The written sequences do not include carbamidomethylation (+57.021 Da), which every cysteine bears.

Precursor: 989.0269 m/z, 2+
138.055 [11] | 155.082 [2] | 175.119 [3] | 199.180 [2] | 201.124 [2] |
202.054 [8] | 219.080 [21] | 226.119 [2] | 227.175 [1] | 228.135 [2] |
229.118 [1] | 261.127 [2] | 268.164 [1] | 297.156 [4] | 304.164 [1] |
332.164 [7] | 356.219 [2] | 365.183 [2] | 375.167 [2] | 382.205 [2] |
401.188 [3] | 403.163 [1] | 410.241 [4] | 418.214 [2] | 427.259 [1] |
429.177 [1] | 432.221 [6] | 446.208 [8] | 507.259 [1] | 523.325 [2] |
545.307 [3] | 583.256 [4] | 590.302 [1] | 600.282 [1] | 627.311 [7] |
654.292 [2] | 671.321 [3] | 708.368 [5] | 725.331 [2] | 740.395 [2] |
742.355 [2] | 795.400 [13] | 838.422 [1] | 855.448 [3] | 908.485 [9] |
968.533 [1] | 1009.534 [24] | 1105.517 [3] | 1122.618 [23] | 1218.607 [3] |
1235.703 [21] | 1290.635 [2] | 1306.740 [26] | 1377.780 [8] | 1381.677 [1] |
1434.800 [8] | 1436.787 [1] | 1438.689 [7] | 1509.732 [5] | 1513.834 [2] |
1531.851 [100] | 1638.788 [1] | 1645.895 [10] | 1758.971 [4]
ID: AM(ox)LNPGAALLTLSYLGAER
Conf.: near certain, 99%
Modifications: oxidation on M2; Molecular formula: C87H145N23O27S; Calculated monoisotopic mass: 1976.0401 Da; Backbone bonds with an ion: 16 of 18; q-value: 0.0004; Order not fixed by the main ion series: A1-M2, G16-A17
Ions assigned: b2-CH4SO = 155.082, y1 = 175.119, int. LL-CO = 199.180, int. LS = 201.124, b2 = 219.080, int. PGA = 226.119, int. LL = 227.175, int. LN = 228.135, int. M(ox)L = 261.127, int. PGAA = 297.156, y2 = 304.164, b3 = 332.164, int. PGAAL = 410.241, a4 = 418.214, b4-NH3 = 429.177, y4 = 432.221, b4 = 446.208, int. PGAALL = 523.325, y5 = 545.307, b6-NH3 = 583.256, b6 = 600.282, b7-NH3 = 654.292, b7 = 671.321, y6 = 708.368, b8-NH3 = 725.331, b8 = 742.355, y7 = 795.400, b9-NH3 = 838.422, b9 = 855.448, y8 = 908.485, b10 = 968.533, y9 = 1009.534, y10 = 1122.618, y11 = 1235.703, y12 = 1306.740, y13 = 1377.780, y14 = 1434.800, y15-H2O = 1513.834, y15 = 1531.851, y16 = 1645.895, y17 = 1758.971

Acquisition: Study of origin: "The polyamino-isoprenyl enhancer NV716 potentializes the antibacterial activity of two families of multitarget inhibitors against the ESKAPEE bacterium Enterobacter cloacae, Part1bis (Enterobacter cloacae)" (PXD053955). Sampled organism(s): Enterobacter cloacae. Conditions of this sample: strain: ATCC 23355; material: cell lysate; extract: streptavidin enrichment of click-labelled proteins. The digestion used trypsin. The peptides were measured on Q Exactive Plus. Note that fragments of known charge are reported as if singly charged.